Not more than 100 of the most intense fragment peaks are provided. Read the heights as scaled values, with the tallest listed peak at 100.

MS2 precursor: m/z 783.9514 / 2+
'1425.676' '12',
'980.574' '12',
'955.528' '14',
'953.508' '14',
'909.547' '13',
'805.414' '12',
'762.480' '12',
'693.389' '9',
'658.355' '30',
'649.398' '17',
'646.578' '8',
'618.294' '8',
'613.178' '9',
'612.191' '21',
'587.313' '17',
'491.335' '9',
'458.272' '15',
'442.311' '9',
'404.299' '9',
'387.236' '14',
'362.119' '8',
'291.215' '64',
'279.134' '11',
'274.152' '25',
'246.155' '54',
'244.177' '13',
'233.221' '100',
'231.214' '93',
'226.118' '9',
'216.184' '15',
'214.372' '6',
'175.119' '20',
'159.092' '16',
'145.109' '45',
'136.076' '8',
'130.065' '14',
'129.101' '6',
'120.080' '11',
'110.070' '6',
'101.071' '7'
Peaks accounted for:
* 291.22 = y1
* 491.34 = y3
* 649.40 = y5
* 762.48 = y6
* 909.55 = y7
* 980.57 = y8
* 274.15 = b1
* 387.24 = b2
* 458.27 = b3
* 587.31 = b4
* 658.36 = b5
* 805.41 = b6
* 246.16 = a1
* 120.08 = F immonium
* 145.11 = cleaved tag
Sequences that fit: {"[iTRAQ4plex]-EIAEAFLGTTVK[iTRAQ4plex]": 0.99}
Modified residues: an iTRAQ 4-plex tag on the N-terminus and an iTRAQ 4-plex tag on K12; Elemental formula: C66[13C]6H119N15[15N]2O21; Precursor error: -1.7 ppm; Observed mass: 1565.888 Da; Order not shown by the fragments: G8-T9, T10-V11

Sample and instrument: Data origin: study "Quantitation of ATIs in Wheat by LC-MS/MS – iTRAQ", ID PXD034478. The study's record names Triticum aestivum and Triticum turgidum subsp. durum. Amylase/trypsin inhibitors (ATIs) were silenced in common wheat (Bobwhite, by RNAi) and durum wheat (Svevo, by CRISPR-Cas9 editing), and controls and silenced lines were compared by several LC-MS/MS quantitation approaches. In this iTRAQ dataset each durum or common wheat repetition combined the control cultivar (two channels) and one silenced line (two channels) in a 4-plex, fractionated into 12 high-pH fractions. The sample: material: wholemeal flour (grain); extract: total extractable protein (50% 1-propanol, Tris-HCl, DTT), tryptic peptides; itraq mix: control cultivar (114, 116) and ATI-silenced line (115, 117). The digest was prepared with trypsin. Spectrometer: Q Exactive HF.